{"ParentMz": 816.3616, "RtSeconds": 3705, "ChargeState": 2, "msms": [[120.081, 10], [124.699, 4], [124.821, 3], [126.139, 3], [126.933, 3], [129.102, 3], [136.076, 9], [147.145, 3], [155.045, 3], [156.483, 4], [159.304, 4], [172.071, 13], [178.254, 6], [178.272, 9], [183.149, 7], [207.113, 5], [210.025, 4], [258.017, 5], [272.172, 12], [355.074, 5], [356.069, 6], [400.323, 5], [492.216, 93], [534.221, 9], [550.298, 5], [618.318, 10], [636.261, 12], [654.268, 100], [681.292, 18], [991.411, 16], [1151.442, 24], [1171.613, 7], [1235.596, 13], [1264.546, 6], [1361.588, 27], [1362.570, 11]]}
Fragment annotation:
- immonium F, 120.081
- immonium Y, 136.076
- b(2)-NH3, 155.045
- b(2), 172.071
- y(10)^2, 681.292
- y(7), 991.411
- y(8), 1151.442
- y(10), 1361.588
ID: GNVPLC[+57.0215]SYC[+57.0215]VFC[+57.0215]R
Chance of being right: 90%
Next best: nothing close
Precursor mass error: +2.0 ppm | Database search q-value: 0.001 | Residues whose order the peaks leave open: G1-N2, P4-L5, S7-R13

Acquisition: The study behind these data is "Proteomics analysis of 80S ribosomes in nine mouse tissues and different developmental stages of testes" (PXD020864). Sampled organism(s): Mus musculus. Experimental condition: material: brain; time: adult; extract: 80S ribosome (monosome) proteins. Digestion: trypsin. Fragmentation was carried out by HCD, with Orbitrap Fusion Lumos as the instrument.